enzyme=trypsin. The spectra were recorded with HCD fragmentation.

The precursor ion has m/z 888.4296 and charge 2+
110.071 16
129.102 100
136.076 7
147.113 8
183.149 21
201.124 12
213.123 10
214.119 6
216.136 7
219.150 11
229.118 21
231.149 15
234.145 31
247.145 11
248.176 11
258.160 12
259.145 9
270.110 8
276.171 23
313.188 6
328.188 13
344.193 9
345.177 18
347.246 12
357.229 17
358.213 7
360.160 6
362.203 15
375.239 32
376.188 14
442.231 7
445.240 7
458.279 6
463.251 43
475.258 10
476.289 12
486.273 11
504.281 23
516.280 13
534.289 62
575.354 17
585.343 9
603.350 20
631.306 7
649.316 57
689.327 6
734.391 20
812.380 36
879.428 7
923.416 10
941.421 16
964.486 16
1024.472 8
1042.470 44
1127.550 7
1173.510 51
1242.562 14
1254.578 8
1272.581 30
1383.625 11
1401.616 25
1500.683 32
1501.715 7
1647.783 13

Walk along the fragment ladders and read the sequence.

The precursor ion (m/z 888.4296, charge 2+) has a neutral mass of 1774.845 Da.

Series: y; read from: C-terminus; start: water plus a proton (19.018):
y1 147.113: +128.095 = K
y2 234.145: +87.032 = S
y3 362.203: +128.058 = Q
y4 463.251: +101.048 = T
y5 534.289: +71.038 = A
y6 649.316: +115.027 = maybe D
y7 812.380: +163.064 = Y
y8 941.421: +129.041 = E
y9 1042.470: +101.049 = T
y10 1173.510: +131.040 = M
y11 1272.581: +99.071 = V
y12 1401.616: +129.035 = E
y13 1500.683: +99.067 = V
Gap between the last y ion and the whole peptide (MH+): 275.17 = a gap (could be F + K, in either order)

b fragments, read from the N-terminus, starting with one proton (1.007):
b2 276.171: +275.164 = a gap (could be F + K, in either order)
b3 375.239: +99.068 = V
b4 504.281: +129.042 = E
b5 603.350: +99.069 = V
b6 734.391: +131.041 = M
b8 964.486: +230.095 = a gap (could be E + T, or M + V, in either order)
b9 1127.550: +163.064 = Y
b10 1242.562: +115.012 = maybe D

From these steps alone: [275.164 Da]VEVMTEY[115.012 Da]ATQSK.

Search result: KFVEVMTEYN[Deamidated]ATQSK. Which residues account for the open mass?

275.164 Da is KF, whose residues add up to 275.163.
115.012 Da is N[Deamidated], whose residues add up to 115.027.
Total: 1774.845 Da calculated, 1774.845 Da from the precursor.

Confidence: 99%
What each peak is: 129.10 y1-H2O; 136.08 immonium Y; 147.11 y1; 201.12 internal-VE-CO; 216.14 y2-H2O; 219.15 internal-FV-CO; 229.12 internal-VE; 234.15 y2; 247.15 internal-FV; 248.18 a2; 258.16 b2-H2O; 259.15 b2-NH3; 276.17 b2; 328.19 internal-VEV; 344.19 y3-H2O; 345.18 y3-NH3; 347.25 a3; 357.23 b3-H2O; 358.21 b3-NH3; 360.16 internal-EVM; 362.20 y3; 375.24 b3; 376.19 internal-FVE; 445.24 y4-H2O; 463.25 y4; 475.26 internal-FVEV; 476.29 a4; 486.27 b4-H2O; 504.28 b4; 516.28 y5-H2O; 534.29 y5; 575.35 a5; 585.34 b5-H2O; 603.35 b5; 631.31 y6-H2O; 649.32 y6; 734.39 b6; 812.38 y7; 879.43 p-H2O²⁺; 923.42 y8-H2O; 941.42 y8; 964.49 b8; 1042.47 y9; 1127.55 b9; 1173.51 y10; 1242.56 b10; 1254.58 y11-H2O; 1272.58 y11; 1401.62 y12; 1500.68 y13